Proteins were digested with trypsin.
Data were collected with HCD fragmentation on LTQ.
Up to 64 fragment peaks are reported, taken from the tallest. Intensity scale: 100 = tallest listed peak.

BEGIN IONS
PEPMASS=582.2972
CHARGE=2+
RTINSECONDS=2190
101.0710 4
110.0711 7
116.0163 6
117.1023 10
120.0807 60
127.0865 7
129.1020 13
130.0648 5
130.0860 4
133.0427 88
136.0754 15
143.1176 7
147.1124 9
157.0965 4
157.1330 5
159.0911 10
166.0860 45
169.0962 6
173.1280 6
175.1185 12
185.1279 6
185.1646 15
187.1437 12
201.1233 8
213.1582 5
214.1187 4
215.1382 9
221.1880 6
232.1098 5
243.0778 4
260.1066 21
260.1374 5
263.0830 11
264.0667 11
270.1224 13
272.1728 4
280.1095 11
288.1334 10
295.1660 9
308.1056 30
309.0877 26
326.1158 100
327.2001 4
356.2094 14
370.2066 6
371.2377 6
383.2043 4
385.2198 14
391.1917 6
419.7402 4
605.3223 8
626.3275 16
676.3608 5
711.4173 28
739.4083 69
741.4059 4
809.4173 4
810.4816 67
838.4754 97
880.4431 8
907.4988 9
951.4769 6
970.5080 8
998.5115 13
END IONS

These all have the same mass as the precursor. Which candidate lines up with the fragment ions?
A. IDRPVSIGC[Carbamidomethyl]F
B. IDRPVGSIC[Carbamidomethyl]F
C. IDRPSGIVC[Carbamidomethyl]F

(C)
Matched b and y ions by option: 6 for A, 6 for B and 9 for C.

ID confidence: 99%
Marked peaks:
y1	166.0860
y2	326.1158
b3	385.2198
b6	626.3275
b7	739.4083
b7++	370.2066
b8	838.4754
b8++	419.7402
b9	998.5115
y2-H2O	308.1056
a2	201.1233
a7	711.4173
a8	810.4816
a9	970.5080
IV-CO internal	185.1646
IV internal	213.1582
VC[Carbamidomethyl]-CO internal	232.1098
VC[Carbamidomethyl] internal	260.1066
immonium F	120.0807
immonium C(cam)	133.0427